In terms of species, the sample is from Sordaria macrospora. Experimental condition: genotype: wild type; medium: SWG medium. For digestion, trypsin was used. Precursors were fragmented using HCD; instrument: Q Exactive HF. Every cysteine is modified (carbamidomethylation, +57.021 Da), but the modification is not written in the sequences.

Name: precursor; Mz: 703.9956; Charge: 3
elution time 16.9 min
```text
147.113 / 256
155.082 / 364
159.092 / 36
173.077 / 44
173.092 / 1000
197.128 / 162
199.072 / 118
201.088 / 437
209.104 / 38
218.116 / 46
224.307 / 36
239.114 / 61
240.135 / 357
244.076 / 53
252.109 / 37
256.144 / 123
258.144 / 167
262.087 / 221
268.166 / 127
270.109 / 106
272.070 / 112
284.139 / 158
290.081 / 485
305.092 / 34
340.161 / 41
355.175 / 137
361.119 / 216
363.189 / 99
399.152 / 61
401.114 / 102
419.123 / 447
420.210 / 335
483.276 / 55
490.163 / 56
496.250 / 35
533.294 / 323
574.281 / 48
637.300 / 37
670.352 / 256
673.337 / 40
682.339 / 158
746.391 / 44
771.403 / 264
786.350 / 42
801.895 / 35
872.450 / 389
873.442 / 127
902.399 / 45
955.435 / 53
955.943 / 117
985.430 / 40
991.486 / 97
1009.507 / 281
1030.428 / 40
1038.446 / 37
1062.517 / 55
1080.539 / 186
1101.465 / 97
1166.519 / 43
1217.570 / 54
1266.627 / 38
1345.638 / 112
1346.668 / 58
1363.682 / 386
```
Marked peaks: 147.113 y(1) +K, 363.189 y(3) +SE, 420.210 y(4) +G, 533.294 y(5) +L, 670.352 y(6) +H, 771.403 y(7) +T, 872.450 y(8) +T, 1009.507 y(9) +H, 1080.539 y(10) +A, 1266.627 y(11) +W, 1363.682 y(12) +P, 682.339 y(12)^2, 746.391 y(13)^2 +K, 637.300 y(16)^3 +CEE, 201.088 b(2) +AE, 361.119 b(3) +C, 490.163 b(4) +E, 1030.428 b(8), 1101.465 b(9) +A, 258.144 y(2)-H2O, 991.486 y(9)-H2O, 496.250 y(9)-H2O^2, 1346.668 y(12)-NH3, 673.337 y(12)-H2O^2, 173.092 a(2), 209.104 int. AH, 239.114 int. HT, 256.144 int. PW-CO, 262.087 int. EC-CO, 272.070 int. EC-H2O, 284.139 int. PW, 290.081 int. EC, 340.161 int. HTT, 355.175 int. PWA, 401.114 int. ECE-H2O, 419.123 int. ECE, 483.276 int. KPWA, 159.092 Imm-W
Candidates:
- AECEEKPWAHTTHLGSEK: 0.99
PTMs: only the fixed ones
Molecular formula: C90H136N26O31S
Calculated mass: 2108.9586 Da
Matched intensity: 76%
Cleavages seen: 15 of 17
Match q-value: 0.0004
Measured neutral mass: 2108.965 Da